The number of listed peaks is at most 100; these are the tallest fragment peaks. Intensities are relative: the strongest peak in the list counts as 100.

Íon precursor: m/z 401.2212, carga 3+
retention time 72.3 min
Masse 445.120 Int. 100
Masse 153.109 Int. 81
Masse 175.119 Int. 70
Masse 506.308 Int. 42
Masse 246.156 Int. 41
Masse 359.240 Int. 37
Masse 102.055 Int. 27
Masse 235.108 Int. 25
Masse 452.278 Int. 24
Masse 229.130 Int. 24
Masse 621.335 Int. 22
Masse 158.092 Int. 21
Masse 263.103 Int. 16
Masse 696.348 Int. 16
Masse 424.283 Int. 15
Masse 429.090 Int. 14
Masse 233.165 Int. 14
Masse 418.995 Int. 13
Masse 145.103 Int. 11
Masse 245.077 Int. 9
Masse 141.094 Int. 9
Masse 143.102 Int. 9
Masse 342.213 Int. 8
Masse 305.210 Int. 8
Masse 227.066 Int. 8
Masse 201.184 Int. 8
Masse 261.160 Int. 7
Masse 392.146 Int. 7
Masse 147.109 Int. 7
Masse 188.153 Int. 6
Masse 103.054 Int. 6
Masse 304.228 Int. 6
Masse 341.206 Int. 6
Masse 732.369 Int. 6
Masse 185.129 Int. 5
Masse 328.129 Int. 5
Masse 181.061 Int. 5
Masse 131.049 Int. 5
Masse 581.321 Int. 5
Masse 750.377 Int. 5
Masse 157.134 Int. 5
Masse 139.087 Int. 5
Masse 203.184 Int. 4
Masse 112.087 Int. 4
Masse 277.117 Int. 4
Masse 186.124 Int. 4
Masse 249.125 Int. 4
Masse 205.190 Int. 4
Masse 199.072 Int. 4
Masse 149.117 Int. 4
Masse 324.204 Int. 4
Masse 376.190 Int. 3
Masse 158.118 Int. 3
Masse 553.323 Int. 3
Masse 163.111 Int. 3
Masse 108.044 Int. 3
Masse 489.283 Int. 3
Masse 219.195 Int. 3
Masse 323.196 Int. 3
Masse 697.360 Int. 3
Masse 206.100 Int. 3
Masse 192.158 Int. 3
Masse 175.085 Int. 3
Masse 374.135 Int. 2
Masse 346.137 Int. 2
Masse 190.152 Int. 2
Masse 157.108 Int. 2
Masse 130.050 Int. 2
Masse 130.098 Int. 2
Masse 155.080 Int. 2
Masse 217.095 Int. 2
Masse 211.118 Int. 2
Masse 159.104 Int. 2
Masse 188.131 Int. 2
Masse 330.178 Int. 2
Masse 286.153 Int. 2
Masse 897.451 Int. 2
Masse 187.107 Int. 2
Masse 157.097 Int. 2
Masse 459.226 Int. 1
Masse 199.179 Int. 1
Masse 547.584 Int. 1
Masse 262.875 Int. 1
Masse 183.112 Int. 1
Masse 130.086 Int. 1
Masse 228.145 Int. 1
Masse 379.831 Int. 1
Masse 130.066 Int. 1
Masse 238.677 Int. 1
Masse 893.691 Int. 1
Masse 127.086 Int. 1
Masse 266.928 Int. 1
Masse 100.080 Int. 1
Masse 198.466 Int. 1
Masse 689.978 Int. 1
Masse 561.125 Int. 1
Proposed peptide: [+304.2054]-FEDFLAR
Probability correct: 99%
Mods: an iTRAQ 8-plex tag on the N-terminus | Molecular formula: C49[13C]7H84N13[15N]O15 | Precursor mass error: -2.3 ppm | Bond coverage: 6 of 6 | Protein: 2-oxoglutarate dehydrogenase-like, mitochondrial (Ogdhl, D3ZQD3)
What each peak is: 175.119 (y(1)); 246.156 (y(2)); 359.240 (y(3)); 506.308 (y(4)); 621.335 (y(5)); 750.377 (y(6)); 452.278 (b(1)); 581.321 (b(2)); 696.348 (b(3)); 157.108 (y(1)-18); 158.092 (y(1)-17); 228.145 (y(2)-18); 229.130 (y(2)-17); 342.213 (y(3)-17); 489.283 (y(4)-17); 732.369 (y(6)-18); 424.283 (a(1)); 553.323 (a(2)); 374.135 (internal-EDF-18); 376.190 (internal-DFL); 392.146 (internal-EDF); 102.055 (E immonium); 112.087 (R-17 immonium); 305.210 (whole tag); 697.360 (b(3) iso1)

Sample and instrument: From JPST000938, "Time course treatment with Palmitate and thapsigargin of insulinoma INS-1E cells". The sample analysed here came from Rattus rattus. Conditions of this sample: material: INS-1E insulinoma cells; strain: INS-1E. The peptides result from digestion with trypsin. MS/MS on LTQ Orbitrap Velos, fragmentation by HCD.